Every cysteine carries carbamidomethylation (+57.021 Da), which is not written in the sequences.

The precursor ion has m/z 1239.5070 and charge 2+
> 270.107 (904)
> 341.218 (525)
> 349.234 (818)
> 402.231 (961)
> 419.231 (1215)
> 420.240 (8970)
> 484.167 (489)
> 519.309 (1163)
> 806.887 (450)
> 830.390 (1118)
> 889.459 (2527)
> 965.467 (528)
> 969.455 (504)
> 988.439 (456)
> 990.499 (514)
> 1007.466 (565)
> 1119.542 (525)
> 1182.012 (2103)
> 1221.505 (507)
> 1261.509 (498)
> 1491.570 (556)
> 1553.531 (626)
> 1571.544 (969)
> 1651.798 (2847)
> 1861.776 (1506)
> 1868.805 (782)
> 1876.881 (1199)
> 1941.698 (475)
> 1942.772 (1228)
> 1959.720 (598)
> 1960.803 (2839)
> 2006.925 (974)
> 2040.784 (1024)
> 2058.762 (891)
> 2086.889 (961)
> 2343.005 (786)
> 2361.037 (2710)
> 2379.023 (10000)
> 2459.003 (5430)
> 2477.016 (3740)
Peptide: EEDEPEER[Label:13C(6)]S[Phospho]GDETPGSEVPGDK[Label:2H(4)] (90%)
PTMs: a heavy SILAC label on R8, phosphorylation on S9 and a SILAC label on K22; Elemental formula: C89[13C]6H143[2H]4N26O49P; Mass error: -0.2 ppm; Bonds covered: 6 of 21; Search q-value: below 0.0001; Source protein: Heterogeneous nuclear ribonucleoprotein U-like protein 2 (HNRNPUL2, Q1KMD3); Residues: 153-174; Taxon: Homo sapiens; Residues whose order the peaks leave open: E1-E4, P5-D11, P14-E17, P19-K22
Peak assignments: 270.107 internal PGD, 402.231 y4-H2O, 420.240 y4, 519.309 y5, 889.459 y9, 988.439 y18^2+, 990.499 y10, 1119.542 y11, 1261.509 b11-H3PO4, 1491.570 b13-H3PO4, 1571.544 b13-H2O, 1651.798 y16-H3PO4, 1861.776 y17-NH3, 1941.698 b17-H2O, 1959.720 b17, 1960.803 b18-H3PO4, 2006.925 y19-H3PO4, 2040.784 b18-H2O, 2058.762 b18, 2086.889 y19-H2O

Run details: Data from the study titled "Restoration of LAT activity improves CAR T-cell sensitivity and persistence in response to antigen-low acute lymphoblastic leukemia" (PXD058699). Sample species: Homo sapiens. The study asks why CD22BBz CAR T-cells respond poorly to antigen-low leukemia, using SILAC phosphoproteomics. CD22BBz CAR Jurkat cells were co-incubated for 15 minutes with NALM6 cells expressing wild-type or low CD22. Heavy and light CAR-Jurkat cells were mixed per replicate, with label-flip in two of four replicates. Digestion enzyme: trypsin. Analysis was carried out on Q Exactive HF-X. Where isotope peaks gave a fragment's charge, it was converted to its singly charged m/z.